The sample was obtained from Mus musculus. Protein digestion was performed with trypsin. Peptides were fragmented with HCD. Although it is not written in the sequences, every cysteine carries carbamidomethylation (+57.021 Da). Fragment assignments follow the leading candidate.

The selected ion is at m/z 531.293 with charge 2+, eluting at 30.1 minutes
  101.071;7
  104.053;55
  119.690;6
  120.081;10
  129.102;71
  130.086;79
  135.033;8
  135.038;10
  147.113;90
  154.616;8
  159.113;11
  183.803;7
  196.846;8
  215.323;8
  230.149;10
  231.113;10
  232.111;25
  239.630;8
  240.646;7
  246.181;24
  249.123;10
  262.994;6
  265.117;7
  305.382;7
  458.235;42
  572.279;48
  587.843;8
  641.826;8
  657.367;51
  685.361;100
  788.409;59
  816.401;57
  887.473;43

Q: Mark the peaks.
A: 147.113 y1, 246.181 y2, 458.235 b4, 572.279 b6, 685.361 b7, 816.401 b8, 129.102 y1-H2O, 130.086 y1-NH3, 887.473 y9-H2O, 249.123 b5-H2O(2+), 657.367 a7, 788.409 a8, 104.053 imm(M)

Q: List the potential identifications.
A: RSVDGGLMVK
Match probability: 99%

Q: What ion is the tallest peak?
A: m/z 685.361 is due to b7, that is, the first 7 residues (RSVDGGL), charge 1+.